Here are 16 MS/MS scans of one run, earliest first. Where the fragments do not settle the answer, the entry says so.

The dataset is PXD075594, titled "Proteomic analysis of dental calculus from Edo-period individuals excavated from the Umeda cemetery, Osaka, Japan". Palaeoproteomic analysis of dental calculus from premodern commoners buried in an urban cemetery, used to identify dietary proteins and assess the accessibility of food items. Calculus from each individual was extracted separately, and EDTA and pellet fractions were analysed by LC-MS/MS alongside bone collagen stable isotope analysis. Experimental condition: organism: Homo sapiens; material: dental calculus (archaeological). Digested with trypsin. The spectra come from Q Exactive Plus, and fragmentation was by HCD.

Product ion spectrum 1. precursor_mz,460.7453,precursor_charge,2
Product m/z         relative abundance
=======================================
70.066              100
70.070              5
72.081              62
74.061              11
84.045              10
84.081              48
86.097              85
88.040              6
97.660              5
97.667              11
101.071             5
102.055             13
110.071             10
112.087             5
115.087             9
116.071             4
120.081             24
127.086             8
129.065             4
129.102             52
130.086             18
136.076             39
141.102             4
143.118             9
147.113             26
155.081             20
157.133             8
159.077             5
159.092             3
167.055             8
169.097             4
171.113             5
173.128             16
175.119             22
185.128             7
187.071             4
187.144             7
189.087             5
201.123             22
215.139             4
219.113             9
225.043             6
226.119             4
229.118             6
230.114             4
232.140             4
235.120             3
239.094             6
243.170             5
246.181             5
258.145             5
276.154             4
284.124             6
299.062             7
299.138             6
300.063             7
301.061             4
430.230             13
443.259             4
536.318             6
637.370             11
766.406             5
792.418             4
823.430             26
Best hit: PGETVYVR
Probability correct: 0.70
Other candidates: n/a
Explained peaks:
imm P: 70.066
imm V: 72.081
imm T: 74.061
imm E-H2O: 84.045
imm E: 102.055
imm R-NH3: 112.087
a2: 127.086
imm Y: 136.076
b2: 155.081
y1: 175.119
b3: 284.124
y4: 536.318
y5: 637.370
y6: 766.406
y7: 823.430

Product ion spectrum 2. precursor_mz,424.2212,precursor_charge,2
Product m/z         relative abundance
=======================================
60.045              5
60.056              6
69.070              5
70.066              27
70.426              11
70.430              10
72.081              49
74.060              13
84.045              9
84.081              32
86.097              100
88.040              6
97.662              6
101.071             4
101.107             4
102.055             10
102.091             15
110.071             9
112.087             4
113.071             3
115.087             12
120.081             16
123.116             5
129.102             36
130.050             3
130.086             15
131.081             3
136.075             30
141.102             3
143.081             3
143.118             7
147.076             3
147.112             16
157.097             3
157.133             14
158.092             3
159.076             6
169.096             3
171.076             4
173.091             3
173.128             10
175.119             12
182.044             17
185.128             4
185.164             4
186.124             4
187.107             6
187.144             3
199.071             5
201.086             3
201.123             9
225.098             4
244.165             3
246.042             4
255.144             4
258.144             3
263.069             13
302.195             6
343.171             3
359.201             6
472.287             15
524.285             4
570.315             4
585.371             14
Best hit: DM(ox)ILSPR
Probability correct: 0.65
Other candidates: n/a
Explained peaks:
imm S: 60.045
imm P: 70.066
imm L/I: 86.097
a1: 88.040
imm R-NH3: 112.087
y1-NH3: 158.092
y1: 175.119
b2-CH4SO: 199.071
y2-NH3: 255.144
b2: 263.069
y3: 359.201
y4: 472.287
y5: 585.371

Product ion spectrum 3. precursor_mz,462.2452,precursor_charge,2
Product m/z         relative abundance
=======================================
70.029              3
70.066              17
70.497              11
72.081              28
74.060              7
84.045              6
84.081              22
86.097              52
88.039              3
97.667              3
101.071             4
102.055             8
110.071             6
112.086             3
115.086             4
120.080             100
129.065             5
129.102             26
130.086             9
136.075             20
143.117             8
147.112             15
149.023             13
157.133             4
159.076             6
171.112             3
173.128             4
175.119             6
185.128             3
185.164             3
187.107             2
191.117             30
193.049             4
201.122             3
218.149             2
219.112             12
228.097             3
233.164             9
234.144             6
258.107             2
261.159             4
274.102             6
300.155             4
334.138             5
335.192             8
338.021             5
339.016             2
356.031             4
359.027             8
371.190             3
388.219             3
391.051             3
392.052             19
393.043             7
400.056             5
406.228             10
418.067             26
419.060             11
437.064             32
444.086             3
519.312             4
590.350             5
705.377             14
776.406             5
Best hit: FADAIATSK
Probability correct: 0.99
Other candidates: n/a
Explained peaks:
imm T: 74.060
imm K-NH3: 84.081
imm L/I: 86.097
imm D: 88.039
imm F: 120.080
y1-H2O: 129.102
y1-NH3: 130.086
y1: 147.112
internal AI-CO: 157.133
internal AI: 185.128
a2: 191.117
b2: 219.112
y2: 234.144
internal ADA: 258.107
internal DAI: 300.155
b3: 334.138
y3: 335.192
internal ADAI: 371.190
y4-H2O: 388.219
y4: 406.228
y5: 519.312
y6: 590.350
y7: 705.377
y8: 776.406

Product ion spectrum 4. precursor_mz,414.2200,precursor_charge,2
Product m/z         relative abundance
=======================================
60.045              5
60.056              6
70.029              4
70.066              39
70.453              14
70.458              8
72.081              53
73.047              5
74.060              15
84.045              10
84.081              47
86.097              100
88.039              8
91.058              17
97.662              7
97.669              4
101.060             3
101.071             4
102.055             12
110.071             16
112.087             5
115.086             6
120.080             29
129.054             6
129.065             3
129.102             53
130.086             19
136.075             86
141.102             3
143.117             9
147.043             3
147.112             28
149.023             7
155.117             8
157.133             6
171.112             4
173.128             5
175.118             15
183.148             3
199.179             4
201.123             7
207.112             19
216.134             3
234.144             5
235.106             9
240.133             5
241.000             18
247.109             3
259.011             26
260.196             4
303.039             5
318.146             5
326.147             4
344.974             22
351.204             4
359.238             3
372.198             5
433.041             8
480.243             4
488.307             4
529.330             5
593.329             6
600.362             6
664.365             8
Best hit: YAVM(ox)ISK
Probability correct: 0.50
Other candidates: n/a
Explained peaks:
imm S: 60.045
imm V: 72.081
imm K-NH3: 84.081
imm L/I: 86.097
y1-H2O: 129.102
y1-NH3: 130.086
imm Y: 136.075
y1: 147.112
a2: 207.112
y2-H2O: 216.134
y2: 234.144
b2: 235.106
internal AVM(ox): 318.146
y5-CH4SO: 529.330
y5: 593.329
y6: 664.365

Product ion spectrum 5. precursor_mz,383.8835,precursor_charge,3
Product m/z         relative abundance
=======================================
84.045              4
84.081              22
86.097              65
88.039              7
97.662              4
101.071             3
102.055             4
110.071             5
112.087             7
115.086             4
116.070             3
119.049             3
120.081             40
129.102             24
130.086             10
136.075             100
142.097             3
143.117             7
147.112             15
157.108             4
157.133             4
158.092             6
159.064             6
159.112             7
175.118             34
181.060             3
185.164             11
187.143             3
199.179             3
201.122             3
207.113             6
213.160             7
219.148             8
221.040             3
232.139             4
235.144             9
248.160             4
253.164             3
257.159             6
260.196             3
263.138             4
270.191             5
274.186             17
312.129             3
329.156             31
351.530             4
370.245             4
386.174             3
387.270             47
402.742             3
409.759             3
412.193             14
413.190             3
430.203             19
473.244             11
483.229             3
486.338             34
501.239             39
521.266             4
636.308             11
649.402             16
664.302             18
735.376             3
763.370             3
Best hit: RGN(deam)TAYVLVR
Probability correct: 0.98
Other candidates: n/a
Explained peaks:
imm L/I: 86.097
imm R-NH3: 112.087
imm Y: 136.075
y1-H2O: 157.108
y1-NH3: 158.092
y1: 175.118
internal VL-CO: 185.164
internal VL: 213.160
internal YV-CO: 235.144
y2-NH3: 257.159
internal YV: 263.138
y2: 274.186
b3-NH3: 312.129
b3: 329.156
y3-NH3: 370.245
y3: 387.270
b4-H2O: 412.193
b4: 430.203
a5: 473.244
b5-H2O: 483.229
y4: 486.338
b5: 501.239
a6: 636.308
y5: 649.402
b6: 664.302
a7: 735.376
b7: 763.370

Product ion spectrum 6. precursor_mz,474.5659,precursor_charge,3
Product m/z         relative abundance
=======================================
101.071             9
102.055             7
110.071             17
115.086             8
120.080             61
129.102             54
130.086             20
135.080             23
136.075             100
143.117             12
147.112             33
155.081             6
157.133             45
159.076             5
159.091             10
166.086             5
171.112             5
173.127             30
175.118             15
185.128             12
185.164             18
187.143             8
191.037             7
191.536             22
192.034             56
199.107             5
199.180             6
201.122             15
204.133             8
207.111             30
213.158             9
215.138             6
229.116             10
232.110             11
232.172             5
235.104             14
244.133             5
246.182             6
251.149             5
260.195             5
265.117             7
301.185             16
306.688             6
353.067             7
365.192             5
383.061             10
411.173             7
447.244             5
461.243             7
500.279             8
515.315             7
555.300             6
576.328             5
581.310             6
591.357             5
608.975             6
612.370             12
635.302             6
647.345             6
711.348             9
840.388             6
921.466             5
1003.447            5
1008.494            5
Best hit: ALYAYQ(deam)WSHPGK
Probability correct: 0.90
Other candidates: n/a
Explained peaks:
imm H: 110.071
y1-H2O: 129.102
y1-NH3: 130.086
imm Y: 136.075
y1: 147.112
a2: 157.133
imm W: 159.091
b2: 185.128
y2: 204.133
y3: 301.185
internal WSH: 411.173
y6: 711.348
y7: 840.388
y8: 1003.447

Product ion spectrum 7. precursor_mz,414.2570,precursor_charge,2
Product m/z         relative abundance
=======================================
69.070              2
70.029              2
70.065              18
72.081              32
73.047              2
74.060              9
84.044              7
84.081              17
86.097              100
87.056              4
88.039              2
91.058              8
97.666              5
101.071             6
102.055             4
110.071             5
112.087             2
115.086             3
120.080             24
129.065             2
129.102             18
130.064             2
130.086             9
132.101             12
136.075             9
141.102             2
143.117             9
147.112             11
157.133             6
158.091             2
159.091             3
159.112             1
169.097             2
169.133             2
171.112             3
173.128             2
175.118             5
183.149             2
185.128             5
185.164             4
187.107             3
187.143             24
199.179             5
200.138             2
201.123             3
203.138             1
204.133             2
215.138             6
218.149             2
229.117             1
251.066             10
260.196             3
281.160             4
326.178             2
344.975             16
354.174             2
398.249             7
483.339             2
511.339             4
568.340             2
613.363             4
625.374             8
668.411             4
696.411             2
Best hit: RQLLNAI
Probability correct: 0.45
Other candidates: n/a
Explained peaks:
imm Q-NH3: 84.044
imm L/I: 86.097
imm N: 87.056
imm Q: 101.071
imm R-NH3: 112.087
y1: 132.101
y2-H2O: 185.128
y2: 203.138
b3: 398.249
b5: 625.374
b6: 696.411

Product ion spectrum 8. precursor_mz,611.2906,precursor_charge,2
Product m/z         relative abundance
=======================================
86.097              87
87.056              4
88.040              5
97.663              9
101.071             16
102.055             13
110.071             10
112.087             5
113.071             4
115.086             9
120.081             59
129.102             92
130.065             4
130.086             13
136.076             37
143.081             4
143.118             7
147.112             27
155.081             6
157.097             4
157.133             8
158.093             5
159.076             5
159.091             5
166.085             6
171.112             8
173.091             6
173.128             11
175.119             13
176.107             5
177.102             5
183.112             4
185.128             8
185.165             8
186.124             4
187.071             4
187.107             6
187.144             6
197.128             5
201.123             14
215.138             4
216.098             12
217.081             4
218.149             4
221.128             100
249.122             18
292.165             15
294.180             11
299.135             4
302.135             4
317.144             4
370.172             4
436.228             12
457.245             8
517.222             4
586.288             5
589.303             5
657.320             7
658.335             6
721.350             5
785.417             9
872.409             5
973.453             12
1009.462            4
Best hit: TFTNTAEYKF
Probability correct: 0.90
Other candidates: n/a
Explained peaks:
imm N: 87.056
imm E: 102.055
imm F: 120.081
imm Y: 136.076
y1: 166.085
a2: 221.128
b2: 249.122
y2: 294.180
internal TNT-H2O: 299.135
internal TAE: 302.135
internal TNT: 317.144
y3: 457.245
y4: 586.288
y5: 657.320
y7: 872.409
y8: 973.453

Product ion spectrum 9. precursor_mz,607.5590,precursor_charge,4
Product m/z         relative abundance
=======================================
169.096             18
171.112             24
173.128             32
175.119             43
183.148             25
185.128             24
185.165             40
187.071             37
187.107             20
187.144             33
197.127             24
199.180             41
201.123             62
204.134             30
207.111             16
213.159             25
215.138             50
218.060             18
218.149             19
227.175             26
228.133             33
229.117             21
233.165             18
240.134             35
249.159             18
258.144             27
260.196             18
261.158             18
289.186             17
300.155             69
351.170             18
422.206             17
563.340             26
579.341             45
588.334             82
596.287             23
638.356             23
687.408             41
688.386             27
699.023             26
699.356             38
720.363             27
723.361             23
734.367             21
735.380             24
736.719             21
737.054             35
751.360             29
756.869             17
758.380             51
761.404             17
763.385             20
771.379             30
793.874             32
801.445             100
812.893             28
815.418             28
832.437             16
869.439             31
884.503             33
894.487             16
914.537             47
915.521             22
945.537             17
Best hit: GPIIRAEASSSDRFAAFDIAM(ox)GK selected as M+1
Probability correct: 0.55
Other candidates: n/a
Explained peaks:
y2-NH3: 187.107
y2: 204.134
y3: 351.170
y4: 422.206
b14-H2O++: 735.380
b15-NH3++: 771.379
b16++: 815.418

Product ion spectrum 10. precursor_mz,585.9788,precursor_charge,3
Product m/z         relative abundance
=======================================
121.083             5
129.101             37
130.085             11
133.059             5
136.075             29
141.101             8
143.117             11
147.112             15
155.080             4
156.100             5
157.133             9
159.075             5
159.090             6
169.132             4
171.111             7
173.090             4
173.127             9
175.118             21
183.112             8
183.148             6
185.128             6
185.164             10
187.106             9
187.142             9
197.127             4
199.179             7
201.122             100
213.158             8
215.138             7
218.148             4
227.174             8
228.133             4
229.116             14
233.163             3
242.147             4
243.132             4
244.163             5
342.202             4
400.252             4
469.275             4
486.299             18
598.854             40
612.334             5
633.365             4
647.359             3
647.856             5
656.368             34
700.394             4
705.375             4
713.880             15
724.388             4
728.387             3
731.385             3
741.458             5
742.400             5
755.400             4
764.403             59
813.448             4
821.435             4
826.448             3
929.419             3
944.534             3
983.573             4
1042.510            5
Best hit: N(deam)ITDDGRIQ(deam)AALPTLR
Probability correct: 0.90
Other candidates: n/a
Explained peaks:
internal AL-CO: 157.133
y1: 175.118
internal AL: 185.128
internal IT-CO: 187.142
internal IT-H2O: 197.127
a2: 201.122
internal IT: 215.138
b2: 229.116
internal IQ(deam): 243.132
y4-NH3: 469.275
y4: 486.299
y11++: 598.854
y12-H2O++: 647.359
y12-NH3++: 647.856
y12++: 656.368
y13++: 713.880
y7: 741.458
y14-H2O++: 755.400
y14++: 764.403
y9: 983.573

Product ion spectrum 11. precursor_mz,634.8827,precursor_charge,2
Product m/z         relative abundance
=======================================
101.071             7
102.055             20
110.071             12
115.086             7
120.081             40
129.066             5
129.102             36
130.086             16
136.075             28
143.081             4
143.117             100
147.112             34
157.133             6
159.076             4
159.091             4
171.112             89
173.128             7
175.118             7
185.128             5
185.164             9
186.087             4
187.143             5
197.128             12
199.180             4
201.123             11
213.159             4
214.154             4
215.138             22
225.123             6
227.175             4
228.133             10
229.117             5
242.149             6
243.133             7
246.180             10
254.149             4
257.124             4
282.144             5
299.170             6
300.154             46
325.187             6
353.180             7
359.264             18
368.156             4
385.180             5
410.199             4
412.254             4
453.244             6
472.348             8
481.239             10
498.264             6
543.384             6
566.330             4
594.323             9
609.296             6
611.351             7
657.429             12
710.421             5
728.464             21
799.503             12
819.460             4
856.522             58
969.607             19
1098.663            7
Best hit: GIQ(deam)LGAANALLVK
Probability correct: 0.99
Other candidates: n/a
Explained peaks:
internal GA-CO: 101.071
internal AA-CO: 115.086
internal GA: 129.066
y1-H2O: 129.102
y1-NH3: 130.086
internal AA: 143.081
a2: 143.117
y1: 147.112
internal AL-CO: 157.133
b2: 171.112
internal AL: 185.128
internal LV-CO: 185.164
internal AN: 186.087
internal LL-CO: 199.180
internal LV: 213.159
internal IQ(deam)-CO: 215.138
internal LL: 227.175
internal LGA: 242.149
internal IQ(deam): 243.133
y2: 246.180
internal AAN: 257.124
b3-H2O: 282.144
internal NAL: 299.170
b3: 300.154
y3: 359.264
internal NALL: 412.254
y4: 472.348
y5: 543.384
b7-H2O: 594.323
y6: 657.429
y7: 728.464
y8: 799.503
y9: 856.522
y10: 969.607

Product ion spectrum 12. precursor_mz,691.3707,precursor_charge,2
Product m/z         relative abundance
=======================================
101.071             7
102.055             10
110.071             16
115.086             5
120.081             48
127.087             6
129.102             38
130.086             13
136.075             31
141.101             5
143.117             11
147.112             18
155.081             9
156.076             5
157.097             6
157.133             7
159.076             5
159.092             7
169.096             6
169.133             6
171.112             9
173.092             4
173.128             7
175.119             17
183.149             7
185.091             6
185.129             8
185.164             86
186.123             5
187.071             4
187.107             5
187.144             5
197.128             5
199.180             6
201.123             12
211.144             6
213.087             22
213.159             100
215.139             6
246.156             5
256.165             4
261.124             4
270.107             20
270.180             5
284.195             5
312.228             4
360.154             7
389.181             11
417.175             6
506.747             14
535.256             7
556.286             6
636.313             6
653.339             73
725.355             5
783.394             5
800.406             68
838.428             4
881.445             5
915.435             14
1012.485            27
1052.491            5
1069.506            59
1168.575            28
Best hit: VLVGPDFPYFAR selected as M+1
Probability correct: 0.99
Other candidates: n/a
Explained peaks:
imm F: 120.081
internal GP-CO: 127.087
internal VG-CO: 129.102
imm Y: 136.075
internal GP: 155.081
internal VG: 157.097
y1: 175.119
internal PD-CO: 185.091
a2: 185.164
internal PD: 213.087
b2: 213.159
y2: 246.156
internal PY: 261.124
internal GPD: 270.107
internal LVG: 270.180
b3: 312.228
internal PDF: 360.154
internal GPDF: 417.175
y8++: 506.747
y9++: 535.256
y4: 556.286
y5-NH3: 636.313
y5: 653.339
y6: 800.406
y7: 915.435
y8: 1012.485
y9: 1069.506
y10: 1168.575

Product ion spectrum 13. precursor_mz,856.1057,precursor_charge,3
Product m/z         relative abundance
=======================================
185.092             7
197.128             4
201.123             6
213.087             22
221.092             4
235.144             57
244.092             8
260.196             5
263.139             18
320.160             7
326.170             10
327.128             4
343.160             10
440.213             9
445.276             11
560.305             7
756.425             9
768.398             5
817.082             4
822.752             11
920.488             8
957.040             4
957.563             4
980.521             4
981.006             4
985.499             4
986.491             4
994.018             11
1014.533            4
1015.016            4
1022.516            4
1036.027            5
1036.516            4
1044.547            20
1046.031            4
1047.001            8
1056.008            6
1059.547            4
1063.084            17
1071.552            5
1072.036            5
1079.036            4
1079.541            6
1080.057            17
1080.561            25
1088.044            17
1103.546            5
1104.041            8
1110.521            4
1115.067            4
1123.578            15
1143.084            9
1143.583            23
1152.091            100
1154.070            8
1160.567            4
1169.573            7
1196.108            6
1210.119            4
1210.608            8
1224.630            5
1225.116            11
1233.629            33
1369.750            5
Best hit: VYGSATFNYNREEITRLFSGLK selected as M+1
Probability correct: 0.90
Other candidates: n/a
Explained peaks:
internal YG: 221.092
a2: 235.144
y2: 260.196
b2: 263.139
b3: 320.160
y20+++: 768.398
y21+++: 822.752
y15++: 920.488
y16-NH3++: 985.499
y16++: 994.018
y17-NH3++: 1036.027
y17++: 1044.547
y18-NH3++: 1071.552
y18++: 1080.057
y18++ iso1: 1080.561
y19-NH3++: 1115.067
y19++: 1123.578
y20-H2O++: 1143.084
y20-NH3++: 1143.583
y20++: 1152.091
y21-NH3++: 1225.116
y21++: 1233.629

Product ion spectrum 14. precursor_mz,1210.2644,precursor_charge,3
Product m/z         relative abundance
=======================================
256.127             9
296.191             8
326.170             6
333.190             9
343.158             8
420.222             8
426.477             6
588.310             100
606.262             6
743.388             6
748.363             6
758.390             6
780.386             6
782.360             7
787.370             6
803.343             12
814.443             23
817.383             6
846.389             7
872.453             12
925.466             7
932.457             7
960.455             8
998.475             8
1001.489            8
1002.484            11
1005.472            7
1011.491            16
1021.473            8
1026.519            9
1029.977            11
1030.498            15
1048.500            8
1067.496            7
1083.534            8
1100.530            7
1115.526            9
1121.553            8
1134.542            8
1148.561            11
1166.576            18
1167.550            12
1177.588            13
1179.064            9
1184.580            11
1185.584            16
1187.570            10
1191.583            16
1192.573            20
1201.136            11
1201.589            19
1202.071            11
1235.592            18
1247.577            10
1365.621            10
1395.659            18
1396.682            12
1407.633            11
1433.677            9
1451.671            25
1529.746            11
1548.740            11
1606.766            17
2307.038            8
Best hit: VTLKWDAPN(deam)GTPNPNPGTTTLSESFENGIPASWK selected as M+1
Probability correct: 0.90
Other candidates: n/a
Explained peaks:
internal GTP: 256.127
b3-H2O: 296.191
y2: 333.190
y3: 420.222
y5: 588.310
b6: 743.388
b7: 814.443
y8: 872.453
y9: 1001.489
y19-H2O++: 1002.484
y19++: 1011.491
b9: 1026.519
b10: 1083.534
y10: 1148.561
b11-H2O: 1166.576
b11-NH3: 1167.550
b11: 1184.580
b11 iso1: 1185.584
y11: 1235.592
b13: 1395.659
y27++: 1407.633
y13-H2O: 1433.677
y13: 1451.671
b15: 1606.766

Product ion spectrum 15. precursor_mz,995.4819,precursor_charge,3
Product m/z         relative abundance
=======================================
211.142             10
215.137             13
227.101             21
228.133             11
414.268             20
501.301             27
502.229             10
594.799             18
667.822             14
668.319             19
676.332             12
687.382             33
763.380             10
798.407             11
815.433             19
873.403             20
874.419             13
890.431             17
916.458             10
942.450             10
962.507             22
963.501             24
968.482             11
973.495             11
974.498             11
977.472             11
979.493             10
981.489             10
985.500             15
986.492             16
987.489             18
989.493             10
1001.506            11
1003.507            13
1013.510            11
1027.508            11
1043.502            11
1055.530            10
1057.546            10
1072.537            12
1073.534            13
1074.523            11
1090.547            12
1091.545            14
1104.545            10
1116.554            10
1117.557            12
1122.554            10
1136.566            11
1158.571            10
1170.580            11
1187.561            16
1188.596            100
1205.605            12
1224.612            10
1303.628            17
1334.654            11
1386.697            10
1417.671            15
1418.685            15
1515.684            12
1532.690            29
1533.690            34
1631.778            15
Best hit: QGGKSDIGFLSNFVDNDPEFQWSGPIK selected as M+2
Probability correct: 0.99
Other candidates: n/a
Explained peaks:
internal PI: 211.142
internal PE: 227.101
y4: 414.268
y5: 501.301
internal PEFQ: 502.229
y10++: 594.799
b13-NH3++: 667.822
b13-NH3++ iso1: 668.319
b13++: 676.332
y6: 687.382
y7-NH3: 798.407
y7: 815.433
b9-NH3: 873.403
b9: 890.431
y8: 962.507
b10-H2O: 985.500
b10-NH3: 986.492
b10-NH3 iso1: 987.489
b10: 1003.507
b11-H2O: 1072.537
b11-NH3: 1073.534
y9-NH3: 1074.523
b11: 1090.547
y9: 1091.545
y10-H2O: 1170.580
b12-NH3: 1187.561
y10: 1188.596
y21++: 1205.605
y11: 1303.628
b13-NH3: 1334.654
y12: 1417.671
b26++: 1418.685
y13-NH3: 1515.684
y13: 1532.690
y13 iso1: 1533.690
y14: 1631.778

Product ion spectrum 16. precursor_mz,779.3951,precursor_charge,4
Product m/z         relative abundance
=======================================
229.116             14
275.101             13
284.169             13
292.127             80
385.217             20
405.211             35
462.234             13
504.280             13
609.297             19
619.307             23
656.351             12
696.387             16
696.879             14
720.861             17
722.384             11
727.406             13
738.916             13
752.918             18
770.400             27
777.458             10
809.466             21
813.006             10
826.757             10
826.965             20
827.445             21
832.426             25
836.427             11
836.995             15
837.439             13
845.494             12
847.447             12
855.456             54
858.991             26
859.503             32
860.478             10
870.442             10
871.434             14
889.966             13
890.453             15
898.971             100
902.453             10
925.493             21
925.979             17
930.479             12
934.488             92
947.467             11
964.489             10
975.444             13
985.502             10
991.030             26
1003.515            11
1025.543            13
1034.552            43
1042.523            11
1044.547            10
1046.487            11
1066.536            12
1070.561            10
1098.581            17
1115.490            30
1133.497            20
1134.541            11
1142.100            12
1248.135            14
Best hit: YQLVDPDSGASLASGLVERIGEETGAITHK selected as M+1
Probability correct: 0.90
Other candidates: n/a
Explained peaks:
internal VE: 229.116
b2-NH3: 275.101
y2: 284.169
b2: 292.127
y3: 385.217
b3: 405.211
b4: 504.280
b5: 619.307
y12++: 656.351
y13++: 720.861
y7: 727.406
y14++: 770.400
y15++: 826.965
y25+++: 832.426
y16++: 855.456
y17-H2O++: 889.966
y17-NH3++: 890.453
y17++: 898.971
y18-H2O++: 925.493
y18-NH3++: 925.979
y18++: 934.488
b9: 975.444
y9: 985.502
y19++: 991.030
y20-H2O++: 1025.543
y20++: 1034.552
y10: 1042.523
b10: 1046.487
y22++: 1098.581
b11-H2O: 1115.490
b11: 1133.497
y23++: 1142.100
y25++: 1248.135